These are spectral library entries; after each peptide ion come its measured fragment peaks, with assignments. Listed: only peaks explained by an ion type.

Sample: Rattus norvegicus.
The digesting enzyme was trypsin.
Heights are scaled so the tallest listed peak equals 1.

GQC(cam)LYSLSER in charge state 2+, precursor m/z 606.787
[754.372,1.00] y6, [186.087,0.78] b2, [1027.486,0.67] y8,
[591.309,0.59] y5, [246.127,0.55] int C(cam)L-CO, [169.061,0.53] b2-NH3,
[175.119,0.49] y1, [133.043,0.38] immonium C(cam), [867.453,0.29] y7,
[346.117,0.28] b3, [136.076,0.25] immonium Y, [101.071,0.24] immonium Q,
[274.121,0.21] int C(cam)L, [374.166,0.20] y3-NH3, [391.193,0.19] y3
Reliability: near certain, 99%

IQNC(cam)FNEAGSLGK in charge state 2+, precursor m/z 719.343
[204.134,1.00] y2, [242.149,0.87] b2, [461.270,0.73] y5,
[532.308,0.69] y6, [225.123,0.52] b2-NH3, [775.392,0.49] y8,
[129.102,0.43] y1-H2O, [922.459,0.40] y9, [317.217,0.38] y3,
[1196.533,0.38] y11, [120.081,0.35] immonium F, [226.081,0.33] int NE-H2O,
[404.249,0.32] y4, [147.112,0.32] y1, [275.080,0.32] int NC(cam),
[243.108,0.28] int QN, [661.348,0.27] y7, [133.043,0.25] immonium C(cam),
[130.086,0.25] y1-NH3, [422.148,0.24] int NC(cam)F, [1082.492,0.23] y10,
[186.123,0.21] y2-H2O, [101.071,0.17] immonium Q, [244.092,0.16] int NE,
[643.338,0.16] y7-H2O, [315.129,0.15] int NEA, [356.191,0.12] b3,
[653.793,0.11] y12-H2O++, [391.159,0.10] int FNE
Reliability: near certain, 99%

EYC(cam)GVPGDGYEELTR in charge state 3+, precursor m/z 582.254
[136.075,1.00] immonium Y, [647.334,0.45] y5, [518.292,0.31] y4,
[175.118,0.31] y1, [133.043,0.29] immonium C(cam), [270.108,0.24] int PGD,
[389.249,0.20] y3, [265.117,0.18] a2, [102.055,0.18] a1,
[276.166,0.18] y2, [218.059,0.16] int C(cam)G, [1039.465,0.15] y9,
[867.419,0.14] y7, [317.127,0.14] int C(cam)GV, [155.081,0.14] int PG,
[327.129,0.13] int PGDG, [435.133,0.13] b3-H2O, [259.139,0.12] y2-NH3,
[629.324,0.12] y5-H2O, [127.086,0.11] int PG-CO, [158.092,0.08] y1-NH3,
[275.102,0.08] b2-H2O, [492.153,0.08] b4-H2O, [810.396,0.07] y6,
[215.138,0.07] int LT, [982.444,0.07] y8
Reliability: near certain, 99%